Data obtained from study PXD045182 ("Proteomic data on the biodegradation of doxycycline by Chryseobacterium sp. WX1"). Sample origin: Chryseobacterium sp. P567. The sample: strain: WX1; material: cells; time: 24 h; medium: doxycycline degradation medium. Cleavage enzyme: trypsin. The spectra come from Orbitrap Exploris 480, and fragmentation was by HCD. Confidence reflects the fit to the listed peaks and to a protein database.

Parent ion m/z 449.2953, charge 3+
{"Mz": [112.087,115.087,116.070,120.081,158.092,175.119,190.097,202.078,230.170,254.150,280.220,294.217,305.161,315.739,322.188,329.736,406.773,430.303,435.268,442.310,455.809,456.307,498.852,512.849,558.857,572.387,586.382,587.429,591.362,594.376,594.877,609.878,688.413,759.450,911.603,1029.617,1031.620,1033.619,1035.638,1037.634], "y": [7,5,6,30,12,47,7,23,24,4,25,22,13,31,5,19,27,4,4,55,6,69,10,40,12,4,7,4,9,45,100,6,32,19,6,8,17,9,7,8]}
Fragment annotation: immonium R-NH3 (112.087); immonium F (120.081); y1-NH3 (158.092); y1 (175.119); intact tag (230.170); int PGV (254.150); b1^2+ (294.217); y2-NH3 (305.161); y2 (322.188); b2^2+ (329.736); b4^2+ (406.773); y3 (435.268); b5^2+ (456.307); b6^2+ (512.849); b7^2+ (586.382); b1 (587.429); y5 (591.362); y6 (688.413); y7 (759.450); b5 (911.603)
Possible sequences:
#1 (tmt)-K(tmt)APGVIFR - 99%
PTMs: a TMT 6/10/11-plex tag on the N-terminus and a TMT 6/10/11-plex tag on K1 | Molecular formula: C58[13C]8H110N14[15N]2O13 | Mass error: -0.5 ppm | Intensity explained: 51% | Cleavages seen: 7 of 7 | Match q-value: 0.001 | From protein: ATP synthase subunit alpha (atpA, A0A5R9PUY3) | Residues: 134-141 | Order not fixed by the main ion series: none